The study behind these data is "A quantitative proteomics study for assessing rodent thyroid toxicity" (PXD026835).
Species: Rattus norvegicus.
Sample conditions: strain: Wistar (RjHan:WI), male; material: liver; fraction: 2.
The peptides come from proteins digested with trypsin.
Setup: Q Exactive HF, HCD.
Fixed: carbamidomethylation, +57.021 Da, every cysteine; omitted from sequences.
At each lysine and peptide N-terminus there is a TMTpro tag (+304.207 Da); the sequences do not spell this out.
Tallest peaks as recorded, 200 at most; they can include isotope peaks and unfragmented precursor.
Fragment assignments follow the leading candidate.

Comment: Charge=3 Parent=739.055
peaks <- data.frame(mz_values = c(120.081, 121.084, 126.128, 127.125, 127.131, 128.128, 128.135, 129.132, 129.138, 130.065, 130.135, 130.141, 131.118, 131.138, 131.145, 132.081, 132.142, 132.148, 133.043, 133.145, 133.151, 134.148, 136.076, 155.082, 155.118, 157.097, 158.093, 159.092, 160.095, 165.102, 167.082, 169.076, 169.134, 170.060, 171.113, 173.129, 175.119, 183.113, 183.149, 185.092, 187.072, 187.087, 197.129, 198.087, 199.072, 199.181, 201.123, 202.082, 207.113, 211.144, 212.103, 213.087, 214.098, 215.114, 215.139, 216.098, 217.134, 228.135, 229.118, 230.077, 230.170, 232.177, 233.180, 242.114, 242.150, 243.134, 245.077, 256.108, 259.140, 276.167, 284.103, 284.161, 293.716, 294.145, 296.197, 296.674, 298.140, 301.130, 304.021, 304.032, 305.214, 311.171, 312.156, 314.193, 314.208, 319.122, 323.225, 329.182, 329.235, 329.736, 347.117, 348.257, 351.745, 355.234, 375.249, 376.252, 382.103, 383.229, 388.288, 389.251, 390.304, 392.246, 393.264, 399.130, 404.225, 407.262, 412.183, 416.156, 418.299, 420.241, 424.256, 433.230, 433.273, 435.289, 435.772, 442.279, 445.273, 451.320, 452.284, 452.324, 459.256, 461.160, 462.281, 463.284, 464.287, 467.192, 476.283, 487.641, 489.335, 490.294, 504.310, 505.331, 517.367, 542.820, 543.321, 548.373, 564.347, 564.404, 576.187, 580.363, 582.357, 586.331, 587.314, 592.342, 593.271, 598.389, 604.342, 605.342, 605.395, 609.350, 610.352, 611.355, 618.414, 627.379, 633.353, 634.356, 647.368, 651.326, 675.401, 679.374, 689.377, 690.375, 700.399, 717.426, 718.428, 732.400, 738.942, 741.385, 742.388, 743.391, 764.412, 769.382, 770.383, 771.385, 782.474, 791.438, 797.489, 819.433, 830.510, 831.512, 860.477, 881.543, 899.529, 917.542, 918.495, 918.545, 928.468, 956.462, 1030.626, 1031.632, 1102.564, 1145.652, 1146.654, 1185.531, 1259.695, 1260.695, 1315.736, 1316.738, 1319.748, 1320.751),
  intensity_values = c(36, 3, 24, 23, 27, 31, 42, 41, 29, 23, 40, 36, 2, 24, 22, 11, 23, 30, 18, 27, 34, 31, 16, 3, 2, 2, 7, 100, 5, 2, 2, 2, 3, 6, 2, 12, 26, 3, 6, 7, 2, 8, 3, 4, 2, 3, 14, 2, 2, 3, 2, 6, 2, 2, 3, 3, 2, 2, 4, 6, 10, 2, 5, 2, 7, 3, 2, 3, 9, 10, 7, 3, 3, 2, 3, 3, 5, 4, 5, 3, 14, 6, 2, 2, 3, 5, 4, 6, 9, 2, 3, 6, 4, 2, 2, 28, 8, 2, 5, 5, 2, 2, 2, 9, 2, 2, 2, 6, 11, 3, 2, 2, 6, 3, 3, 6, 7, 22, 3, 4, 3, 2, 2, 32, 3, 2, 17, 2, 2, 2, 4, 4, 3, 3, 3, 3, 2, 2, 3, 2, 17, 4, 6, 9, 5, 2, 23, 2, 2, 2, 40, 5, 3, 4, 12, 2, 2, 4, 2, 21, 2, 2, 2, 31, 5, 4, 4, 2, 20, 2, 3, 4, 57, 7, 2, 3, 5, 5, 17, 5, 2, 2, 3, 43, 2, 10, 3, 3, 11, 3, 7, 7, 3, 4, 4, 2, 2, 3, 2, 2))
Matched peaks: y1 +R = 175.12 | y2 +T = 276.17 | y3 +I = 389.25 | y4 +S = 476.28 | y5 +Q = 604.34 | y6 +L = 717.43 | y7 +L = 830.51 | y8 +S = 917.54 | y9 +L = 1030.63 | y10 +D = 1145.65 | y11 +N = 1259.70 | b1 +A = 376.25 | b2 +S = 463.28 | b3 +F = 610.35 | b4 +C = 770.38 | b5 +W = 956.46 | b7 +ND = 1185.53 | y1-NH3 = 158.09 | y2-NH3 = 259.14 | y4-NH3 = 459.26 | y5-H2O = 586.33 | y5-NH3 = 587.31 | y6-NH3 = 700.40 | y8-H2O = 899.53 | b2-H2O = 445.27 | b3-H2O = 592.34 | a1 = 348.26 | a2 = 435.29 | a3 = 582.36 | a4 = 742.39 | a5 = 928.47 | internal-LS-CO = 173.13 | internal-LS-H2O = 183.11 | internal-IT-H2O = 197.13 | internal-QS-H2O = 198.09 | internal-LS = 201.12 | internal-ND-CO = 202.08 | internal-IT = 215.14 | internal-QS = 216.10 | internal-DL = 229.12 | internal-ND = 230.08 | internal-LQ = 242.15 | internal-LSL-H2O = 296.20 | internal-WN = 301.13 | internal-LQS-H2O = 311.17 | internal-LSL = 314.21 | internal-CW-CO = 319.12 | internal-LQS = 329.18 | internal-CW = 347.12 | internal-LLQ = 355.23 | internal-WND = 416.16 | internal-CWN = 461.16 | internal-CWND = 576.19 | imm. F = 120.08 | imm. C(cam) = 133.04 | imm. W = 159.09 | cleaved tag = 305.21 | reporter ion = 126.13 | reporter ion = 127.13 | reporter ion = 127.13 | reporter ion = 128.13 | reporter ion = 128.14 | reporter ion = 129.13 | reporter ion = 129.14 | reporter ion = 130.14 | reporter ion = 130.14 | reporter ion = 131.14 | reporter ion = 131.15 | reporter ion = 132.14 | reporter ion = 132.15 | reporter ion = 133.15 | reporter ion = 133.15 | reporter ion = 134.15 | imm. F isotope = 121.08 | imm. W isotope = 160.10 | b2 isotope = 464.29 | y5 isotope = 605.34 | b3 isotope = 611.36 | y6 isotope = 718.43 | a4 isotope = 743.39 | b4 isotope = 771.39 | y7 isotope = 831.51 | y8 isotope = 918.55 | y9 isotope = 1031.63 | y10 isotope = 1146.65 | y11 isotope = 1260.70
Peptide call: ASFCWNDLSLLQSITR (prob. 0.99)
Molecular formula: C92[13C]7H156N24[15N]2O29S; Share of listed intensity explained: 73%; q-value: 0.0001; From protein: 2-Hydroxyacid oxidase 2 (Hao2, Q07523); Observed mass: 2214.143 Da